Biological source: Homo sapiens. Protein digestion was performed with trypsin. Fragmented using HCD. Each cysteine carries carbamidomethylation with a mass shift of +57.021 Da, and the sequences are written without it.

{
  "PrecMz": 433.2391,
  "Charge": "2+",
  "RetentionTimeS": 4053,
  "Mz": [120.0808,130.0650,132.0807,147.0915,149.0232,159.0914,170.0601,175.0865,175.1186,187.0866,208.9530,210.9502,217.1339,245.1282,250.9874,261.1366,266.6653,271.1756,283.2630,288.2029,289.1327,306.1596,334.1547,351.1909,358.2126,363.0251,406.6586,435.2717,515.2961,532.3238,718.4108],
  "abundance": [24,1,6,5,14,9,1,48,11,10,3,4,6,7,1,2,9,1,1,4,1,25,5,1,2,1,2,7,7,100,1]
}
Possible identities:
  FWPFLR (very strong)
Chemical formula: C46H60N10O7
Theoretical neutral mass: 864.4646 Da
Precursor mass error: -1.2 ppm
Share of listed intensity explained: 68%
Cleavages seen: 4 of 5
Neutral mass: 864.464 Da
Peaks accounted for:
| m/z | ion |
|---|---|
| 120.0808 | F immonium |
| 159.0914 | W immonium |
| 175.1186 | y1 |
| 217.1339 | int. PF-CO |
| 245.1282 | int. PF |
| 266.6653 | y4++ |
| 271.1756 | y2-NH3 |
| 288.2029 | y2 |
| 306.1596 | a2 |
| 334.1547 | b2 |
| 351.1909 | y5-NH3++ |
| 358.2126 | int. PFL |
| 435.2717 | y3 |
| 515.2961 | y4-NH3 |
| 532.3238 | y4 |